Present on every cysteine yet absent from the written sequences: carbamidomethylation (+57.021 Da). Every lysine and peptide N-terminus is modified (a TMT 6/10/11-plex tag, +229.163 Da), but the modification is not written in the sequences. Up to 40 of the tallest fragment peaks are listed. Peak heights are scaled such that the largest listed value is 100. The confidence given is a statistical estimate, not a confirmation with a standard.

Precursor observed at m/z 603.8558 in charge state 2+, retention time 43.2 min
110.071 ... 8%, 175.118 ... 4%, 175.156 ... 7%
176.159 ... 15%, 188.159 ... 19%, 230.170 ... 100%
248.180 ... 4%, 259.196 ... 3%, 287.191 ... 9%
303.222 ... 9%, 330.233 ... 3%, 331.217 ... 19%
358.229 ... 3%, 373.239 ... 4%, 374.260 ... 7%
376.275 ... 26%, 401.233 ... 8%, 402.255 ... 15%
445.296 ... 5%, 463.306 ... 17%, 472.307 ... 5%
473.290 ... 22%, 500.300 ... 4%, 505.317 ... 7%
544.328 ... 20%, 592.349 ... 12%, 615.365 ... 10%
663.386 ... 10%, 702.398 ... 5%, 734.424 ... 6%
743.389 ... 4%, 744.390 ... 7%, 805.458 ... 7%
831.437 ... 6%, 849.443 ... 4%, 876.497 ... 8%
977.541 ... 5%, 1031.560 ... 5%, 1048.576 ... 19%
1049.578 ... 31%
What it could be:
#1 TAAAASEK, firm
Molecular formula: C46[13C]8H93N11[15N]2O17
Precursor error: -4.2 ppm
Explained intensity: 61%
Bond coverage: 7 of 7
Order not fixed by the main ion series: none
Fragment ions: cleaved tag (230.17), y1 (376.28), b3 (473.29), b4 (544.33), b1 (331.22), b2 (402.26), y3 (592.35), b5 (615.37), y4 (663.39), a1 (303.22), y7 (876.50), y6 (805.46), y2 (505.32), a2 (374.26), y5 (734.42), b7 (831.44), b6 (702.40), a3 (445.30)

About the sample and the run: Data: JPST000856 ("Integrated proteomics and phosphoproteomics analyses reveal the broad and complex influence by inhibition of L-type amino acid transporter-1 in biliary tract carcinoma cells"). The analysed material came from Homo sapiens. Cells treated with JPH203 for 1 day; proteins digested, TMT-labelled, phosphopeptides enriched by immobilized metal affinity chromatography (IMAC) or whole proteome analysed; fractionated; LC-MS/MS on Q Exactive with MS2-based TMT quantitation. Protease: trypsin. Run on Q Exactive.